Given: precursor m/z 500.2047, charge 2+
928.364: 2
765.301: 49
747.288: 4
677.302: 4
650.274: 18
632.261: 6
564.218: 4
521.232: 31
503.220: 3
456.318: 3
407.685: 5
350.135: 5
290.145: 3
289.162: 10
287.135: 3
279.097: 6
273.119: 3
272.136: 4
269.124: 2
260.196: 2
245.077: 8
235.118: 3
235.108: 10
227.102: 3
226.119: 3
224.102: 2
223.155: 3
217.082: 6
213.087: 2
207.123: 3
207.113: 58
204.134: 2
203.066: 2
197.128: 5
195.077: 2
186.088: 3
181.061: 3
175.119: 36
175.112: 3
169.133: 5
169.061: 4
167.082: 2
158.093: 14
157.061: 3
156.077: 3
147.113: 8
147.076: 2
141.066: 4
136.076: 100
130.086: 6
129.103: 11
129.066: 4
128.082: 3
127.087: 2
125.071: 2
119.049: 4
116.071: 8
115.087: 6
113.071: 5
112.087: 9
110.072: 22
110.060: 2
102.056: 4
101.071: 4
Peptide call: AYDEGSSDR (confidence 0.99)
Modifications: none | Precursor mass error: +0.7 ppm | Intensity explained: 68% | Backbone bonds with an ion: 6 of 8 | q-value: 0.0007 | Protein: 60S ribosomal protein L27 (Bma-rpl-27, A0A0J9Y3Y9) | Protein positions: 28-36 | Order taken from the database: G5-S7
Fragment ions: 136.076 [immonium Y] | 207.113 [a2+] | 765.301 [y7+] | 175.119 [y1+] | 521.232 [y5+] | 650.274 [y6+] | 158.093 [y1-NH3+] | 235.108 [b2+] | 112.087 [immonium R-NH3] | 245.077 [internal DE] | 632.261 [y6-H2O+] | 217.082 [internal DE-CO] | 279.097 [internal YD] | 350.135 [b3+] | 102.056 [immonium E] | 747.288 [y7-H2O+] | 272.136 [y2-H2O+] | 503.220 [y5-H2O+] | 273.119 [y2-NH3+] | 290.145 [y2+] | 203.066 [internal SD] | 928.364 [y8+]

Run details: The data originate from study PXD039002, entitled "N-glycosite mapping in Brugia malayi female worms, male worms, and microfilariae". Species sampled: Brugia malayi. The sample: material: microfilariae; time: microfilariae; treatment: PNGase F deglycosylation in 18O water; extract: total tryptic peptides (no enrichment). The digesting enzyme was trypsin. Spectra from Q Exactive, fragmentation method HCD.